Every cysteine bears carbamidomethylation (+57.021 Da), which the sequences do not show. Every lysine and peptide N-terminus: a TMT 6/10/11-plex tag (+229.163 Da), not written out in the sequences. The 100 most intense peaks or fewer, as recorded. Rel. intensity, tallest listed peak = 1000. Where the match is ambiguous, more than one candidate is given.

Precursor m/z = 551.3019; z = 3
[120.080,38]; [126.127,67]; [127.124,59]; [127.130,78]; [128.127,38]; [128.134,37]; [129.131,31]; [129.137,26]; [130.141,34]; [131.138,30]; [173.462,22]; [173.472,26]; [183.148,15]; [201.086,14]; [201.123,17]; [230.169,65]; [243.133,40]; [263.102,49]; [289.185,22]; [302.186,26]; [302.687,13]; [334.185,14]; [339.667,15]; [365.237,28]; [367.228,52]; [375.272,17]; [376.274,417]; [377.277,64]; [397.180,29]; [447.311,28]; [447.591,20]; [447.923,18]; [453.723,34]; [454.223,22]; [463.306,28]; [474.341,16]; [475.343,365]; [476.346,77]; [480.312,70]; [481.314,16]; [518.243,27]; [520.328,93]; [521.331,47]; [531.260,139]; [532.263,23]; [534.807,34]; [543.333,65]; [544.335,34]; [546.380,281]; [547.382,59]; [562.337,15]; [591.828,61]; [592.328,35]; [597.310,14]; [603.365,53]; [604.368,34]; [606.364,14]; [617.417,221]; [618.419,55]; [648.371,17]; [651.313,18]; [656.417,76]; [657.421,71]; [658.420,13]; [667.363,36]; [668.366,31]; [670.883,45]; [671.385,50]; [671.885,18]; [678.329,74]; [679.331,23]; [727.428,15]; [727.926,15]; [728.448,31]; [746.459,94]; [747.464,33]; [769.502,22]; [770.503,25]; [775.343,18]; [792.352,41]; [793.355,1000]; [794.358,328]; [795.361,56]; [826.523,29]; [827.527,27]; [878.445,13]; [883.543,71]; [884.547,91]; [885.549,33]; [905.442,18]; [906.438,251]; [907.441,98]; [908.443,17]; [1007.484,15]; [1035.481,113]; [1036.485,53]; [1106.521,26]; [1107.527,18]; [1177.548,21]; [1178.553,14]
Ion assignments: 376.274 [y1], 475.343 [y2], 546.380 [y3], 617.417 [y4], 746.459 [y5], 531.260 [b3], 678.329 [b4], 793.355 [b5], 906.438 [b6], 1035.481 [b7], 1106.521 [b8], 1177.548 [b9], 728.448 [y5-18], 775.343 [b5-18], 878.445 [a6], 1007.484 [a7], 201.086 [int. EA], 243.133 [int. IE], 263.102 [int. FD], 120.080 [imm. F], 230.169 [whole tag], 126.127 [tag reporter], 127.124 [tag reporter], 127.130 [tag reporter], 128.127 [tag reporter], 128.134 [tag reporter], 129.131 [tag reporter], 129.137 [tag reporter], 130.141 [tag reporter], 131.138 [tag reporter], 377.277 [y1 M+1], 476.346 [y2 M+1], 532.263 [b3 M+1], 547.382 [y3 M+1], 618.419 [y4 M+1], 679.331 [b4 M+1], 747.464 [y5 M+1], 794.358 [b5 M+1], 795.361 [b5 M+2], 907.441 [b6 M+1], 908.443 [b6 M+2], 1036.485 [b7 M+1], 1107.527 [b8 M+1], 1178.553 [b9 M+1]
Matches:
1) DGEFDIEAAVK: 0.99
Mods: only the fixed ones
Theoretical neutral mass: 1650.8870 Da
Precursor mass error: -1.9 ppm
Backbone bonds with an ion: 8 of 10
From protein: Ribokinase (CTHT_0030580, G0S3T6)
Species: Chaetomium thermophilum
Measured neutral mass: 1650.884 Da

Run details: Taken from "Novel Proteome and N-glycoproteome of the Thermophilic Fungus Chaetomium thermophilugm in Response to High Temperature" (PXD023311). The sample is from Thermochaetoides thermophila. Enzyme used for proteolysis: trypsin. Instrument used: Q Exactive Plus. Fragmentation used: HCD.